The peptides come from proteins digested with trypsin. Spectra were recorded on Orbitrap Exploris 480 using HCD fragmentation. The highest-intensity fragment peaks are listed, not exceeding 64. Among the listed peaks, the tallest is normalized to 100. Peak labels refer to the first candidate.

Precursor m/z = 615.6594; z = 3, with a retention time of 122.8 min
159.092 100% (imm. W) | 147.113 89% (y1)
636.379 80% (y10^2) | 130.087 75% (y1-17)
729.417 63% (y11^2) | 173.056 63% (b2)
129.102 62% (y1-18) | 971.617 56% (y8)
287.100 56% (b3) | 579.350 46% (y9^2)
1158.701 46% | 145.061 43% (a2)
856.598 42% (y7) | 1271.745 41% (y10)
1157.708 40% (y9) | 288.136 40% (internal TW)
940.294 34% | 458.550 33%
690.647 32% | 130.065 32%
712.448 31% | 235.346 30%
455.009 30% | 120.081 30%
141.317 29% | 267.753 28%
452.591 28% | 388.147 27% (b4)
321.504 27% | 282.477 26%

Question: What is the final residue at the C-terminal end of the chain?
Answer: The residue is lysine (K).

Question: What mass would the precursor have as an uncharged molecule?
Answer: 1843.956 Da, from (m/z − 1.00728) × 3.

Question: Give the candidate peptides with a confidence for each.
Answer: DGNTWNWDIIRTILK - 99%

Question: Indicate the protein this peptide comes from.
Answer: Rapamycin-insensitive companion of mTOR (LOC113494981, A0A7E5VM20), residues 638 to 652.

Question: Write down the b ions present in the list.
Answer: b2, b3 and b4.